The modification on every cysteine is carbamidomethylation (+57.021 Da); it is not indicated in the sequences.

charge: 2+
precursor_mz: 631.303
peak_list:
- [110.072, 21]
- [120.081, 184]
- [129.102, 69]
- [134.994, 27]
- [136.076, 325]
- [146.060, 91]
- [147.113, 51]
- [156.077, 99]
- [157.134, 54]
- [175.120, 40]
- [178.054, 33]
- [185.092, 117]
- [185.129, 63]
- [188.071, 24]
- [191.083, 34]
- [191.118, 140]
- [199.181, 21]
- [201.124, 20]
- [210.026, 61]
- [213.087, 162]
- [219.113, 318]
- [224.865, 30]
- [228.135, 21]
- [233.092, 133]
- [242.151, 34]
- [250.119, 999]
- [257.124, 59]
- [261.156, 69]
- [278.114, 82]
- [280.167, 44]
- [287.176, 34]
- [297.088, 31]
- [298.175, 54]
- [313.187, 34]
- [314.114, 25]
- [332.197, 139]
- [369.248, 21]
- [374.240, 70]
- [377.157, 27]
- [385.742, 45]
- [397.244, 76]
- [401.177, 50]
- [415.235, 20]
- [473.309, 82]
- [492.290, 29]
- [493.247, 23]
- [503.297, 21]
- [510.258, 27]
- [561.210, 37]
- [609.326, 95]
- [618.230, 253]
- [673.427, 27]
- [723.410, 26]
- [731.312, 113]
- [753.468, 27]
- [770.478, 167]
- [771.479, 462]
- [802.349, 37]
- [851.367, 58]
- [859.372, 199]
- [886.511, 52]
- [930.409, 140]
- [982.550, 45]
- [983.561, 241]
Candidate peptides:
1. FALAGAIGCGSTH (confidence 0.99)
Chemical formula: C54H84N16O17S | Calculated mass: 1260.5921 Da | Backbone bonds with an ion: 10 of 12 | Organism: Saccharomyces cerevisiae | Precursor neutral mass: 1260.591 Da | Termini: one end was not made by the enzyme
Marked peaks: 156.077 -> y1 +H | 257.124 -> y2 +T | 401.177 -> y4 +GS | 561.210 -> y5 +C | 618.230 -> y6 +G | 731.312 -> y7 +I | 802.349 -> y8 +A | 859.372 -> y9 +G | 930.409 -> y10 +A | 219.113 -> b2 +FA | 332.197 -> b3 +L | 191.118 -> a2 | 242.151 -> internal LAG | 313.187 -> internal ALAG | 110.072 -> immonium H | 120.081 -> immonium F

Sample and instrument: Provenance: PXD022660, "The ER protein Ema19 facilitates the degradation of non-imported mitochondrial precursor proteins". Species listed for the study: Chlamydomonas reinhardtii and Saccharomyces cerevisiae. Recorded for this sample: material: cell lysate; medium: full medium with 2% glucose; extract: GFP-Trap co-immunoprecipitation, on-bead tryptic digest. Enzyme: trypsin. Data were collected on Q Exactive HF. Fragments with a clear isotope pattern were recalculated as singly charged ions.